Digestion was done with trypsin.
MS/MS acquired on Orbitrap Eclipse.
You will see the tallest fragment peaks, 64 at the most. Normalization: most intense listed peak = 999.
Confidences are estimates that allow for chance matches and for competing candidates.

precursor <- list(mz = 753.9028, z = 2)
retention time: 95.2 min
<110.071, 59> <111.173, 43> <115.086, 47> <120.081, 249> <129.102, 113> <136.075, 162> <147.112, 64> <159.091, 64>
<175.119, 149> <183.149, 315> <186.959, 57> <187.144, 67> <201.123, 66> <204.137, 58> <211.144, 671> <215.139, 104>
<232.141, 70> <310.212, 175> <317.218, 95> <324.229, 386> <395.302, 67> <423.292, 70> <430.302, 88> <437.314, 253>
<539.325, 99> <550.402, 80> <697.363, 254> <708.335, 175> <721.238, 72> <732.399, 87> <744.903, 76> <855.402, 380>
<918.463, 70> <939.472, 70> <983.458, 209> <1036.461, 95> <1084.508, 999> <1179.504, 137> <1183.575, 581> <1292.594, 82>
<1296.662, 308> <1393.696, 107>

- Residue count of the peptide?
  Peptide length = 13 residues.

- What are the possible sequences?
  IPLVTQFFAEEGR
Match confidence: firm

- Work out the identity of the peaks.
  imm(F) = 120.081 | y1 = 175.119 | a2 = 183.149 | int(VT) = 201.123 | b2 = 211.144 | y2 = 232.141 | int(PLV) = 310.212 | b3 = 324.229 | a4 = 395.302 | b4 = 423.292 | y12 2+ = 697.363 | y6 = 708.335 | prec-H2O 2+ = 744.903 | y7 = 855.402 | y8 = 983.458 | y9 = 1084.508 | y10 = 1183.575 | y11 = 1296.662

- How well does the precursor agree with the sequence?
  Calculated m/z 753.9012 implies an error of +2.1 ppm.

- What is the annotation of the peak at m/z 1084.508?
  Identity of m/z 1084.508: y9 - the last 9 residues (TQFFAEEGR), charge 1+.

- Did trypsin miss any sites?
  No site was missed.